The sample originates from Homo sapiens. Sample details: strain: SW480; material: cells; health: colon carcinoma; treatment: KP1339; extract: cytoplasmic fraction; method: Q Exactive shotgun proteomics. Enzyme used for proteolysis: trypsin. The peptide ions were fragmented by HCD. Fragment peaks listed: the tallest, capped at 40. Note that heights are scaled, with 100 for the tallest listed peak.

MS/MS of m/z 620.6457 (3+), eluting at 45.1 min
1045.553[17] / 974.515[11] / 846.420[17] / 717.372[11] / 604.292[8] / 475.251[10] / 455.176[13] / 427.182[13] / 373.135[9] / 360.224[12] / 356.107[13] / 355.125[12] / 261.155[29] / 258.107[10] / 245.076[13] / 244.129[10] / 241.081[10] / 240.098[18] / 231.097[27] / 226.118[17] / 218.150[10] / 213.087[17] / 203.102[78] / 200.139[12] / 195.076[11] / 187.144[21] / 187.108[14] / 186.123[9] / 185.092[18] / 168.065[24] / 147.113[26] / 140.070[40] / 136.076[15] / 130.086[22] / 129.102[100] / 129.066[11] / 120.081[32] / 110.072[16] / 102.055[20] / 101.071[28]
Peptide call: TEQEDVLAKELEDVNK
Probability: 0.99
Elemental formula: C78H130N20O32
Calculated monoisotopic mass: 1858.9160 Da
Mass error: -0.4 ppm
Backbone bonds with an ion: 10 of 15
Taxon: Homo sapiens
Residues whose order the peaks leave open: T1-E2, Q3-L7
What each peak is: 147.11 [y1]; 261.16 [y2]; 360.22 [y3]; 475.25 [y4]; 604.29 [y5]; 717.37 [y6]; 846.42 [y7]; 974.52 [y8]; 1045.55 [y9]; 231.10 [b2]; 129.10 [y1-H2O]; 130.09 [y1-NH3]; 244.13 [y2-NH3]; 213.09 [b2-H2O]; 203.10 [a2]; 355.13 [QED-H2O internal]; 373.14 [QED internal]; 101.07 [imm. Q]; 102.06 [imm. E]